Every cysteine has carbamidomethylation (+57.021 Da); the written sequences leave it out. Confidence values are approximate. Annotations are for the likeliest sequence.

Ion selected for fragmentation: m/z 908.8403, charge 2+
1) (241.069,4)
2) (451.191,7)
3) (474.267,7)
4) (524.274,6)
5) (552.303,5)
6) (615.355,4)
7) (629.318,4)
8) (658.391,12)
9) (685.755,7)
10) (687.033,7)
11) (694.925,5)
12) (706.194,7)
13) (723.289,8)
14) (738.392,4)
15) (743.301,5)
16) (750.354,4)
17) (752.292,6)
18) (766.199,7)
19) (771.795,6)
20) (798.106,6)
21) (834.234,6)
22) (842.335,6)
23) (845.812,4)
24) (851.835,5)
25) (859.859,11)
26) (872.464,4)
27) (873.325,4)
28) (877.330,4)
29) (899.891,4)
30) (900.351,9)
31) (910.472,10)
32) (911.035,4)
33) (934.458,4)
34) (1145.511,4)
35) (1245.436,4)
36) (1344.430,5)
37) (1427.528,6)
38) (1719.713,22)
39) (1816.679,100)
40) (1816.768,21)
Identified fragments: y(4) at 474.267 | y(6) +AL at 658.391 | y(14)++ at 873.325 | b(11)-H3PO4 at 1245.436 | precursor-H3PO4++ at 859.859 | precursor at 1816.679
Best candidate: AGFDS(+79.97)DY(+79.97)DQALADIR - 0.60
Measured neutral mass: 1815.666 Da

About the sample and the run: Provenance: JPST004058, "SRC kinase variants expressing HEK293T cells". Sampled organism(s): Homo sapiens. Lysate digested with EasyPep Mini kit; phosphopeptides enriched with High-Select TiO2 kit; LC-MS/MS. Recorded for this sample: strain: HEK293T; material: cell lysate; extract: TiO2 phosphopeptide enrichment. Enzymatic digestion was performed using trypsin.